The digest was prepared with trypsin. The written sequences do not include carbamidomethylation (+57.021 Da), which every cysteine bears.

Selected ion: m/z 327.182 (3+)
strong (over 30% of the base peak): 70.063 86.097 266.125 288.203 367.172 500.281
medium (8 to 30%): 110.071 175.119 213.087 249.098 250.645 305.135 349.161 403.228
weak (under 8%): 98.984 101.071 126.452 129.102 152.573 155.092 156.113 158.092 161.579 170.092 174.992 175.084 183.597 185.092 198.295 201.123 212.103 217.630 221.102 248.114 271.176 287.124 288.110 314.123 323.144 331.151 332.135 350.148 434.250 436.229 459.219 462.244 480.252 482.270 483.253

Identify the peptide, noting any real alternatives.
HQTLPDLR (99%)

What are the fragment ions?
70.063 = P immonium, 86.097 = L/I immonium, 101.071 = Q immonium, 110.071 = H immonium, 158.092 = y(1)-NH3+, 175.084 = b(3)-H2O++, 175.119 = y(1)+, 185.092 = internal PD-CO, 213.087 = internal PD, 248.114 = b(2)-H2O+, 249.098 = b(2)-NH3+, 250.645 = y(4)++, 266.125 = b(2)+, 271.176 = y(2)-NH3+, 288.203 = y(2)+, 349.161 = b(3)-H2O+, 350.148 = b(3)-NH3+, 367.172 = b(3)+, 403.228 = y(3)+, 462.244 = b(4)-H2O+, 480.252 = b(4)+, 482.270 = y(4)-H2O+, 483.253 = y(4)-NH3+, 500.281 = y(4)+

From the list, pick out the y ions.
y1, y2, y3 and y4.

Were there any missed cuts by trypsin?
None present.

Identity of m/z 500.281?
The ion y(4)+ gives the peak at m/z 500.281; it corresponds to the last 4 residues (PDLR), charge 1+.

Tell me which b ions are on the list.
b2, b3 and b4.